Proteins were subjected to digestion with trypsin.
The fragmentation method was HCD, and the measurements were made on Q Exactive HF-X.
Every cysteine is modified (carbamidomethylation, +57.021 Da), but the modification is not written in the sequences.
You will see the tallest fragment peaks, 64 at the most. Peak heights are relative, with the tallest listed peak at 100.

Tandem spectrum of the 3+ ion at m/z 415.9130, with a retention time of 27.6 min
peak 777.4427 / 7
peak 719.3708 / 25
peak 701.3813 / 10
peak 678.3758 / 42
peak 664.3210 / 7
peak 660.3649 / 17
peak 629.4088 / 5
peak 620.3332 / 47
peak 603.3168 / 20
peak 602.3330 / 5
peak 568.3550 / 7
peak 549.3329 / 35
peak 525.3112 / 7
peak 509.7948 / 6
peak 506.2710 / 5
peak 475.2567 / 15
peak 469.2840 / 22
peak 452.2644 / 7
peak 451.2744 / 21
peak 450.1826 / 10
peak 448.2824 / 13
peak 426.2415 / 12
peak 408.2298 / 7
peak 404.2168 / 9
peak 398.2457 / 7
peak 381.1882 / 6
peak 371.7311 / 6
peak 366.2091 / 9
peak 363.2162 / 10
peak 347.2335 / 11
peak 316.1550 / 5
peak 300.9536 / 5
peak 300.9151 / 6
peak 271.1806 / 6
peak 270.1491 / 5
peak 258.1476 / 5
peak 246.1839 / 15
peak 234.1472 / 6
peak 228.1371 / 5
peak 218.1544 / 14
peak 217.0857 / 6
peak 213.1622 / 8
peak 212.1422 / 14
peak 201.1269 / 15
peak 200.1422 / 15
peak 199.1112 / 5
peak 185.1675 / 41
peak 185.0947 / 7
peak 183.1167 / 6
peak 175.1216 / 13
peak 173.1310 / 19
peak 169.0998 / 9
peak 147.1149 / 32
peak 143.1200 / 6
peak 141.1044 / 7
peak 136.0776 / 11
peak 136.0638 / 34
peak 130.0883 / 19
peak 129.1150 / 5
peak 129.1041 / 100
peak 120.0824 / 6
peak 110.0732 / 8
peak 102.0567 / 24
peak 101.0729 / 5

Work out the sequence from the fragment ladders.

The precursor ion (m/z 415.9130, charge 3+) has a neutral mass of 1244.717 Da.

y series, reading in from the C-terminus, initial value water plus a proton (19.018):
y1 147.1149: +128.0971 = K
y2 246.1839: +99.0690 = V
y3 347.2335: +101.0496 = T
y4 448.2824: +101.0489 = T
y5 549.3329: +101.0505 = T
y6 678.3758: +129.0429 = E
y7 777.4427: +99.0669 = V
Last y ion to MH+: 468.28 = a stretch that the mass alone does not identify

From a start of one proton (1.007), the b ions read from the N-terminal end:
b2 200.1422: +199.1349 = possibly A + K
b3 271.1806: +71.0384 = A
b5 469.2840: +198.1034 = possibly P + T
b6 568.3550: +99.0710 = V

The steps fix (199.1349 Da)A(198.1034 Da)VETTTVK, where a mass stands for residues that they leave open.

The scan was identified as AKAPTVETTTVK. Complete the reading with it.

AK accounts for the 199.1349 gap (calc. 199.132).
PT accounts for the 198.1034 gap (calc. 198.100).
The peptide's calculated mass is 1244.698 Da.

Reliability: firm, 99%
Fragment matches:
147.1149	y1
246.1839	y2
347.2335	y3
448.2824	y4
549.3329	y5
678.3758	y6
777.4427	y7
200.1422	b2
271.1806	b3
469.2840	b5
568.3550	b6
129.1041	y1-H2O
130.0883	y1-NH3
660.3649	y6-H2O
183.1167	b2-NH3
451.2744	b5-H2O
270.1491	int(APT)
398.2457	int(KAPT)
102.0567	imm. E